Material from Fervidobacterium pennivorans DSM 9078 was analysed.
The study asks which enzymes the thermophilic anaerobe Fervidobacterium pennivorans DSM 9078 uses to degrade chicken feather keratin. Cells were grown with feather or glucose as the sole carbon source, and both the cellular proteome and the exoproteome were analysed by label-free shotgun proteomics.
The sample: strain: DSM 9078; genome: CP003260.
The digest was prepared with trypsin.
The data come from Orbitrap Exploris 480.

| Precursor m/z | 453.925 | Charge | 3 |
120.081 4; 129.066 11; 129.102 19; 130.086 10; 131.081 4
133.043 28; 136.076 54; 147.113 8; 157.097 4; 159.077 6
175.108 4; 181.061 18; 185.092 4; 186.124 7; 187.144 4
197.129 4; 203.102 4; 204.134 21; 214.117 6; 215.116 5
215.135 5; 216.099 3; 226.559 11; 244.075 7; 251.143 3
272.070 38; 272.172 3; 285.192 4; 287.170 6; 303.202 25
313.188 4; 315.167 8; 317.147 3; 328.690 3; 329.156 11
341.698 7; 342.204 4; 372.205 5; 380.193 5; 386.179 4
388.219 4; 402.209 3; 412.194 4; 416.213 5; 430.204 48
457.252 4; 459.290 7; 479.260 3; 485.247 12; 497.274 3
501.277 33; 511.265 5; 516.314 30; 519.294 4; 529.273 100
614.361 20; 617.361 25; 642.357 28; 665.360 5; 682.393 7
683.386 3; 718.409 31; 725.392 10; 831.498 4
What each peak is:
y1-18: 129.102
y1-17: 130.086
internal-TG-28: 131.081
y1: 147.113
internal-GV: 157.097
internal-TG: 159.077
internal-TT-28: 175.108
internal-TT-18: 185.092
y2-18: 186.124
internal-TT: 203.102
y2: 204.134
internal-GGV: 214.117
internal-TGG: 216.099
y3-18: 285.192
y3: 303.202
internal-GGVV: 313.188
internal-TGGV: 315.167
internal-TTGG: 317.147
b3: 329.156
b7(2+): 372.205
a4: 402.209
b4-18: 412.194
b4: 430.204
y5: 459.290
a5: 501.277
b5-18: 511.265
y6: 516.314
b5: 529.273
a6: 614.361
y7: 617.361
b6: 642.357
y8: 718.409
b7-18: 725.392
y9: 831.498
Top hit: RGDTVITTGGVVGK (0.99)
Modified residues: none
Explained intensity: 65%
From protein: Protein translocase subunit yajC (Ferpe_1761, H9UE71)
Species: Fervidobacterium pennivorans
Observed mass: 1358.753 Da